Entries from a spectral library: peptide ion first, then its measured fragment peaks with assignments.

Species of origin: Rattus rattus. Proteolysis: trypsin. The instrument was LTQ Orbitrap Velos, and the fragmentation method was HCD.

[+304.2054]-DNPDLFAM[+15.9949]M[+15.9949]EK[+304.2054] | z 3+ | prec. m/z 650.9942
102.055   4 immonium E / 110.071   7 / 136.075   4 / 138.055   17 / 139.086   5
141.094   6 / 143.101   10 / 145.103   9 / 147.109   7 / 149.117   4
155.081   4 / 159.104   4 / 161.111   4 / 163.111   4 / 167.082   4
175.119   11 / 201.184   32 / 202.053   4 / 203.183   19 / 205.190   10
213.087   24 PD internal / 219.079   5 AM[+15.9949] internal / 219.194   23 / 221.194   11 / 223.201   4
280.165   5 / 295.077   4 M[+15.9949]M[+15.9949] internal / 304.162   3 / 305.209   9 whole tag / 326.172   4 PDL internal
332.202   4 / 365.171   10 / 373.689   6 / 376.248   7 / 419.253   5
420.235   45 b1 / 429.083   5 / 430.229   3 / 445.120   36 / 445.209   25
450.305   4 / 451.316   37 y1 / 506.282   9 a2 / 517.254   6 b2-NH3 / 533.277   6
534.279   75 b2 / 535.265   3 / 562.345   9 y2-H2O / 580.356   14 y2 / 588.327   8
631.330   8 b3 / 663.392   13 y3-CH4SO / 727.389   4 y3 / 728.345   5 b4-H2O / 729.331   5 b4-NH3
742.419   8 / 745.355   11 / 746.357   100 b4 / 748.414   3 / 817.465   5
831.448   10 a5 / 859.443   41 b5 / 978.506   5 a6 / 1006.513   8 b6
P(correct): 99%

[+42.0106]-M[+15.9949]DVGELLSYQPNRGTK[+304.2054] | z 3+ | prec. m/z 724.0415
101.071   4 immonium Q / 136.076   8 immonium Y / 145.108   2 / 147.110   2 / 148.043   4
162.059   8 a1 / 169.098   2 / 181.097   2 / 187.071   11 GE internal / 187.108   27 DV-CO internal
190.053   100 b1 / 192.049   2 / 199.181   2 LL-CO internal / 201.124   2 LS internal / 201.184   20
203.184   13 / 205.190   6 / 212.104   2 PN internal / 213.087   3 / 215.103   7 DV internal
215.139   2 EL-CO internal / 219.194   7 / 221.194   4 / 223.108   6 SY-CO internal / 227.175   2 LL internal
241.082   9 b2-CH4SO / 243.135   2 EL internal / 251.103   2 SY internal / 263.070   3 / 272.124   7 DVG internal
286.140   3 VGE internal / 287.070   4 b2-H2O / 300.156   10 GEL internal / 305.081   56 b2 / 312.156   4
314.209   2 LLS internal / 326.182   2 / 351.178   3 / 358.144   4 / 376.154   15 a3
379.162   2 SYQ internal / 386.140   2 b3-H2O / 397.170   2 b4-CH4SO / 401.166   4 DVGE internal / 404.149   16 b3
445.120   4 / 451.315   4 y1 / 461.170   10 b4 / 488.795   6 y6^2 / 590.214   3 b5
609.385   3 y3 / 655.355   4 / 672.382   3 / 677.871   3 y9^2 / 734.913   2
758.400   2 / 922.438   2 / 959.560   4 y6-NH3 / 963.500   2 / 976.581   9 y6
1033.518   2 / 1050.528   4 / 1163.623   2 / 1354.730   2 y9
P(correct): 99%

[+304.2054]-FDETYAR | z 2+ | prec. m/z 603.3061
102.055   11 immonium E / 110.071   4 / 112.087   14 immonium R-NH3 / 128.062   5 / 130.069   5
130.097   6 / 131.049   5 / 136.076   92 immonium Y / 139.086   7 / 141.094   10
143.100   12 / 145.101   10 / 147.108   6 / 157.098   7 / 157.133   9
158.092   38 y1-NH3 / 159.104   14 / 161.111   15 / 163.111   12 / 165.118   8
167.082   4 / 175.119   76 y1 / 185.092   5 / 186.123   5 / 195.076   7
201.114   7 / 201.184   23 / 203.121   9 / 203.184   13 / 205.190   7
207.113   15 / 213.087   13 / 217.084   9 / 219.113   4 / 219.194   4
229.130   19 y2-NH3 / 234.094   4 / 235.108   18 / 237.124   21 / 245.077   19
246.156   11 y2 / 263.103   20 / 265.119   7 / 321.153   4 / 328.114   14 DET-H2O internal
330.145   4 / 338.182   10 / 346.124   6 DET internal / 349.121   8 / 376.151   5
392.143   4 / 392.193   8 y3-NH3 / 409.220   9 y3 / 424.283   4 a1 / 429.089   15
434.251   4 / 445.120   100 / 445.235   19 / 450.168   5 / 452.277   10 b1
510.268   11 y4 / 567.305   21 b2 / 639.309   8 y5 / 696.349   5 b3
P(correct): 99%

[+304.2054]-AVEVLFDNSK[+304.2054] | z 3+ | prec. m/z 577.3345
102.055   5 immonium E / 129.102   1 / 139.086   2 / 141.094   5 / 143.101   5
145.104   4 / 147.109   4 / 149.117   2 / 159.104   2 / 161.111   2
163.111   2 / 170.100   1 / 183.113   1 / 185.056   2 / 185.165   2
186.103   1 / 187.126   1 / 188.110   3 / 201.125   1 VE-CO internal / 201.184   17
202.082   1 NS internal / 203.184   9 / 205.190   5 / 217.097   3 / 219.194   10
221.194   6 / 223.201   3 / 229.118   3 VE internal / 230.078   2 DN internal / 233.165   4
235.107   3 FD-CO internal / 263.103   4 FD internal / 302.153   2 / 302.683   2 / 304.227   1
305.210   6 whole tag / 320.164   1 / 348.252   3 a1 / 375.245   2 / 376.189   1 LFD internal
376.246   48 b1 / 417.179   1 / 445.120   4 / 447.320   6 a2 / 451.315   12 y1
474.318   1 / 475.315   33 b2 / 520.336   1 y2-H2O / 532.208   1 / 538.346   9 y2
603.357   3 / 604.357   100 b3 / 635.363   3 y3-NH3 / 652.390   7 y3 / 675.432   6 a4
702.433   1 / 703.426   33 b4 / 750.391   3 y4-NH3 / 767.417   5 y4 / 816.510   6 b5
897.467   1 / 914.488   2 y5
P(correct): 99%

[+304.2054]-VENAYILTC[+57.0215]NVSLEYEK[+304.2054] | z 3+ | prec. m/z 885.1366
133.043   13 immonium C(cam) / 136.076   75 immonium Y / 139.087   6 / 141.094   11 / 143.101   10
145.102   9 / 147.109   10 / 159.104   5 / 173.128   12 SL-CO internal / 181.097   8
186.123   5 / 201.124   7 SL internal / 201.184   36 / 203.184   25 / 205.190   10
215.138   8 LT internal / 219.194   16 / 221.194   10 / 223.201   5 / 230.059   5
238.118   6 / 247.108   5 / 262.086   14 TC[+57.0215] internal / 265.117   5 / 275.081   22 C[+57.0215]N internal
282.686   7 / 305.209   13 whole tag / 344.163   9 / 359.704   17 / 362.174   5
376.128   8 TC[+57.0215]N internal / 376.284   6 a1 / 404.278   39 b1 / 420.237   26 / 429.088   5
441.236   7 / 445.120   33 / 451.315   32 y1 / 467.309   11 / 533.320   21 b2
539.310   7 / 546.354   6 / 562.349   5 y2-H2O / 564.363   17 / 567.305   19
580.356   13 y2 / 645.384   5 / 647.363   47 b3 / 652.392   7 / 680.389   18
690.407   13 a4 / 717.398   5 / 718.401   97 b4 / 743.421   15 y3 / 773.444   6
843.452   15 / 853.469   22 a5 / 864.439   5 b5-NH3 / 872.464   8 y4 / 881.464   100 b5
966.542   5 a6 / 994.548   48 b6 / 1072.583   5 y6 / 1107.633   9 b7
P(correct): 99%